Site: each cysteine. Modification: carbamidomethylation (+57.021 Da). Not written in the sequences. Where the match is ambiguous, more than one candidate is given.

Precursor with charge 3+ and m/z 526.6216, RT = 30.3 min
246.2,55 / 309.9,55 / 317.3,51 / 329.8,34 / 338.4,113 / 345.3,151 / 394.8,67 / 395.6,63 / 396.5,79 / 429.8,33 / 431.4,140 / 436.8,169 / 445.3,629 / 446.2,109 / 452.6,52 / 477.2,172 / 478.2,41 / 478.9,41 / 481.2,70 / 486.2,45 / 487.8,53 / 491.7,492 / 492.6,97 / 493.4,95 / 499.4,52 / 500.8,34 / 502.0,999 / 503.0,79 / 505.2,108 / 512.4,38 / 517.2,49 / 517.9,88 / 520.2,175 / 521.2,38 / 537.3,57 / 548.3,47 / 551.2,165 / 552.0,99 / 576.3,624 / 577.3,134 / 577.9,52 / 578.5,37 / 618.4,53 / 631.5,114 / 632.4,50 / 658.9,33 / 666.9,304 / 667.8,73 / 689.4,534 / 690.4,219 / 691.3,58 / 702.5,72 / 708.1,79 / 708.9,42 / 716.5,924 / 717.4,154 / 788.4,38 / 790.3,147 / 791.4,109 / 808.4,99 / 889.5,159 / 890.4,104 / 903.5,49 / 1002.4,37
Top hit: RYANIGDVIVCAVK, probability 0.99
Elemental formula: C69H116N20O20S
Monoisotopic mass: 1576.8395 Da
Precursor mass error: +2.2 ppm
Matched intensity: 65%
Cleavages seen: 10 of 13
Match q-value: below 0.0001
Source protein: Large ribosomal subunit protein uL14 (rplN, A0A0U3EDC3)
Protein positions: 31-44
Species: Eubacterium limosum
Measured neutral mass: 1576.843 Da
Order not shown by the fragments: R1-N4
Peak labels: 246.2 y_2, 317.3 y_3, 338.4 b_6++, 345.3 y_6++, 394.8 y_7++, 445.3 b_8++, 477.2 y_4, 478.2 y_4 M+1, 502.0 b_9++, 505.2 b_4, 537.3 y_10++, 551.2 b_10++, 576.3 y_5, 577.3 y_5 M+1, 618.4 b_5, 631.5 b_11++, 666.9 b_12++, 689.4 y_6, 690.4 y_6 M+1, 716.5 b_13++, 788.4 y_7, 790.3 b_7, 889.5 b_8, 890.4 b_8 M+1, 903.5 y_8, 1002.4 b_9

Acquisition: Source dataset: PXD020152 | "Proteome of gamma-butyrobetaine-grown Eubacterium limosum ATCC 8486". The sample derives from Eubacterium limosum. The sample: strain: ATCC 8486; genome: CP019962.1; material: cells; treatment: gamma-butyrobetaine as growth substrate; dose: 50 mM; medium: defined anaerobic low salt medium. Proteins were proteolysed with trypsin. The experiment used Orbitrap Fusion as its mass spectrometer. Fragments were measured at unit resolution, so match them within 0.5 m/z.